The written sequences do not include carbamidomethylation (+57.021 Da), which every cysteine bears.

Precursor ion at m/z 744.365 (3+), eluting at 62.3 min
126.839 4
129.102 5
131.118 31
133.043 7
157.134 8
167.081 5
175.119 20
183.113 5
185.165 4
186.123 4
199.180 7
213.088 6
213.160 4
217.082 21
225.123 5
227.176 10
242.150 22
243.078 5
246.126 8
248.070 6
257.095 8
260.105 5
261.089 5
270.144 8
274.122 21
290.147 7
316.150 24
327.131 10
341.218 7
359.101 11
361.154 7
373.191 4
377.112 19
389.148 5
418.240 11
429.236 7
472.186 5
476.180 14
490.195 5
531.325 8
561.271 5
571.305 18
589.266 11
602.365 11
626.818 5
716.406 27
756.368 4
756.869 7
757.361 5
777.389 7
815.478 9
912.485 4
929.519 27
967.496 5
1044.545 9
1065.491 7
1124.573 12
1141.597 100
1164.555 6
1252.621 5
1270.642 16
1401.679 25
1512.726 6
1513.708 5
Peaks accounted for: 133.043 is Imm-C(cam), 175.119 is y1, 185.165 is internal-VL-28, 213.088 is internal-PD, 213.160 is internal-VL, 217.082 is internal-SE, 242.150 is internal-LQ, 243.078 is internal-ME-18, 246.126 is a2, 248.070 is internal-CS, 260.105 is internal-QM, 261.089 is internal-ME, 274.122 is b2, 290.147 is y2, 316.150 is internal-SEV, 327.131 is internal-PDN, 341.218 is internal-VLQ, 359.101 is internal-CSE-18, 361.154 is b3, 373.191 is internal-LQM, 377.112 is internal-CSE, 389.148 is internal-QME, 418.240 is y3, 429.236 is internal-SEVL, 472.186 is b4-18, 476.180 is internal-CSEV, 490.195 is b4, 531.325 is y4, 561.271 is a5, 571.305 is y10^2, 589.266 is b5, 602.365 is y5, 626.818 is y11-18^2, 716.406 is y6, 756.368 is y13-18^2, 756.869 is y13-18^2 iso1, 815.478 is y7, 912.485 is y8-17, 929.519 is y8, 1044.545 is y9, 1124.573 is y10-17, 1141.597 is y10, 1252.621 is y11-18, 1270.642 is y11, 1401.679 is y12, 1512.726 is y13-17
Match: ICSEVLQMEPDNVNALKDR 99%
Modifications: only the fixed ones
Molecular formula: C92H155N27O33S2
Cleavages seen: 16 of 18
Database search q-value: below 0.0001
Source protein: DnaJ homolog subfamily C member 3 (Dnajc3, Q91YW3)
Species: Mus musculus
Neutral mass: 2230.073 Da
Residues whose order the peaks leave open: I1-C2, L6-Q7

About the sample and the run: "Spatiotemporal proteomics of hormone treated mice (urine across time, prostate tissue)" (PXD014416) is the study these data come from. Origin (species): Mus musculus. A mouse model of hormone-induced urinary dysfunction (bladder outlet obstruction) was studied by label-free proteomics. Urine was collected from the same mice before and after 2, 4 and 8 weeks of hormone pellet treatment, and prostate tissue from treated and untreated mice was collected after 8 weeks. Recorded for this sample: material: prostate; treatment: untreated; time: 8 weeks. Proteolytic enzyme: trypsin. Fragmentation was carried out by HCD, with Q Exactive as the instrument.